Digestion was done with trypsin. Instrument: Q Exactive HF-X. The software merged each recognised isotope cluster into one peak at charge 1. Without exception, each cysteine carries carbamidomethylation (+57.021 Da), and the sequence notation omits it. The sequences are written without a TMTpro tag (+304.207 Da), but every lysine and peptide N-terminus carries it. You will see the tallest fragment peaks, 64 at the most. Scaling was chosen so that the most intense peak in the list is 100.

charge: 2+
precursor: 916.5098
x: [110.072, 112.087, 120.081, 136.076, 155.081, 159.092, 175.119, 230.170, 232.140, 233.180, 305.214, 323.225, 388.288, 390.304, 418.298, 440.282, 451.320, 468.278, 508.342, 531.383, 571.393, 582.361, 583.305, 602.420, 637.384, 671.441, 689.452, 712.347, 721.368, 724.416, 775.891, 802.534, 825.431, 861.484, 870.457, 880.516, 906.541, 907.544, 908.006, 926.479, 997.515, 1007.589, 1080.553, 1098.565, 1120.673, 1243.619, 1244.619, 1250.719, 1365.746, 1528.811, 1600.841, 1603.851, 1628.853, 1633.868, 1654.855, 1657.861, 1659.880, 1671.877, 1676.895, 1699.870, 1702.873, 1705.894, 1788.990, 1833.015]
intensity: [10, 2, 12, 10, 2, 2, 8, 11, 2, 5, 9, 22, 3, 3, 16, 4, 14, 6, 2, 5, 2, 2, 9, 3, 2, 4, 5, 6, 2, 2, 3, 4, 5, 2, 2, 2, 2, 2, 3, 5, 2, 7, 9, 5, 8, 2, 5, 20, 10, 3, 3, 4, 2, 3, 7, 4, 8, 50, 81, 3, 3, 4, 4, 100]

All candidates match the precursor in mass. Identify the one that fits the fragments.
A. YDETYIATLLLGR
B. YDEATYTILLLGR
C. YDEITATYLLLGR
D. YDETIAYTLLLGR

YDEITATYLLLGR (C). Matched b and y ions: 7 for A, 7 for B, 13 for C and 10 for D.

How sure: confident, 99%
Identified fragments: {"immonium R-NH3": 112.087, "immonium Y": 136.076, "y1": 175.119, "y2": 232.140, "tag ion": 305.214, "a1": 440.282, "b1": 468.278, "y5": 571.393, "b2": 583.305, "b3": 712.347, "b4": 825.431, "y8": 906.541, "y8 isotope": 907.544, "b5": 926.479, "b6": 997.515, "y9": 1007.589, "b7-H2O": 1080.553, "b7": 1098.565, "y10": 1120.673, "b8-H2O": 1243.619}